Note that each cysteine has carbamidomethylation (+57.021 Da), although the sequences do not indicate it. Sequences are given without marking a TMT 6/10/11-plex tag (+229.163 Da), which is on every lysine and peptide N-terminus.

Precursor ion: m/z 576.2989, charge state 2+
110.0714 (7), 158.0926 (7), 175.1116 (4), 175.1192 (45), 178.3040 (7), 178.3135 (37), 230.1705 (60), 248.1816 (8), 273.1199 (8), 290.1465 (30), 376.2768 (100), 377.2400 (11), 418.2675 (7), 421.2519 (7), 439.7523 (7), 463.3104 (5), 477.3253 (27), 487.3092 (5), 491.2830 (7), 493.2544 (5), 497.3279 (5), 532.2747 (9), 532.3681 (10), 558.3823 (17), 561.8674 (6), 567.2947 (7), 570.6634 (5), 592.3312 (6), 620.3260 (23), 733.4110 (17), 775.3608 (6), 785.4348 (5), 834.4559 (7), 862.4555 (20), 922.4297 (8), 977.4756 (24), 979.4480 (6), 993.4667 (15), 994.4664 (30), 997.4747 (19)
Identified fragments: y1 +R at 175.1192, y2 +D at 290.1465, y4 +LE at 532.2747, y6 +NE at 775.3608, b1 +F at 377.2400, b2 +N at 491.2830, b3 +E at 620.3260, b4 +L at 733.4110, b5 +E at 862.4555, b6 +D at 977.4756, y1-NH3 at 158.0926, y2-NH3 at 273.1199, a3 at 592.3312, a5 at 834.4559, p-H2O 2+ at 567.2947, tag ion at 230.1705
Potential peptides: {"FNELEDR": 0.99}
Calculated monoisotopic mass: 1150.5821 Da

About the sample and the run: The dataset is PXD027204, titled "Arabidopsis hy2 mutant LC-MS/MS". organism=Arabidopsis thaliana. Recorded for this sample: strain: Col-4; material: seedlings; genotype: wild type; medium: half-strength Murashige and Skoog, 1% sucrose, agar; fraction: 5. Peptides were generated by digestion with trypsin. The fragmentation method was HCD, and the measurements were made on Orbitrap Fusion Lumos.